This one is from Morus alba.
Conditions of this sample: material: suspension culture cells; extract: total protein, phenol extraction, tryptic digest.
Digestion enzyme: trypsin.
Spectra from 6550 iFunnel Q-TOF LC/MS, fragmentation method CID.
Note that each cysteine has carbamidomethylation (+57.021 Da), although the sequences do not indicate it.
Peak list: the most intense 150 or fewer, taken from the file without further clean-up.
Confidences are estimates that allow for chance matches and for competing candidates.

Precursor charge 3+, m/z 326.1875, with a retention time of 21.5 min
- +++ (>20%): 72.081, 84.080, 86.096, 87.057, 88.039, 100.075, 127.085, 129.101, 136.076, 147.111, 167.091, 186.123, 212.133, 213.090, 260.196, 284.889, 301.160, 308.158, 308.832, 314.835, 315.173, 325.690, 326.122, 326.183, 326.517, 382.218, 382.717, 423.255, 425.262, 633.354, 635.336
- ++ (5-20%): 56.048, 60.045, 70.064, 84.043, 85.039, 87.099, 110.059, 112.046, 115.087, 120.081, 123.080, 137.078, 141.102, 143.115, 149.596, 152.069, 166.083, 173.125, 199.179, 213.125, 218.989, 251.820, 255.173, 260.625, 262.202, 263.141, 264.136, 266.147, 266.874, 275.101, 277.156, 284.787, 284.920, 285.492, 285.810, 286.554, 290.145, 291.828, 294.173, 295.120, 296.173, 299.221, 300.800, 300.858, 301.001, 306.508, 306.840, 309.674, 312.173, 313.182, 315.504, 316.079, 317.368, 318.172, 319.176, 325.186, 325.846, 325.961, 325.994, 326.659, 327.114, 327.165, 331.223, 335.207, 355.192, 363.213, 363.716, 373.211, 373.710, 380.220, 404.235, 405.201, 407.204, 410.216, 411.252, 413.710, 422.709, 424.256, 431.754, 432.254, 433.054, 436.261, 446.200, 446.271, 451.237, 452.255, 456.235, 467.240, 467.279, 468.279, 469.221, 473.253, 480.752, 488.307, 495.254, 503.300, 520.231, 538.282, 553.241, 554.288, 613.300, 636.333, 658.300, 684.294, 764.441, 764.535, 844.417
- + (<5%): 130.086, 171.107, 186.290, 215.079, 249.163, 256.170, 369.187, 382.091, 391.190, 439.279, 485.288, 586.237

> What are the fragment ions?
- 147.11: y(1) +K
- 260.20: y(2) +L
- 423.26: y(3) +Y
- 212.13: y(3)(2+)
- 538.28: y(4) +D
- 635.34: y(5) +P
- 318.17: y(5)(2+)
- 382.22: y(6)(2+) +K
- 431.75: y(7)(2+) +V
- 554.29: b(5)
- 129.10: y(1)-18
- 130.09: y(1)-17
- 373.21: y(6)-18(2+)
- 407.20: b(7)-17(2+)
- 87.06: a(1)
- 186.12: a(2)
- 326.18: parent(3+)
- 70.06: Imm-P
- 72.08: Imm-V
- 84.08: Imm-K-17
- 86.10: Imm-L/I
- 88.04: Imm-D
- 136.08: Imm-Y
- 137.08: Imm-Y 13C
- 326.52: parent(3+) 13C
- 373.71: y(6)-18(2+) 13C
- 382.72: y(6)(2+) 13C
- 424.26: y(3) 13C

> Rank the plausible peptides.
- NVKPDYLK: 99%

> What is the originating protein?
Superoxide dismutase (L484_010676, W9RZP5, Morus notabilis), residues 211 to 218.

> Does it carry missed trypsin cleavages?
None present.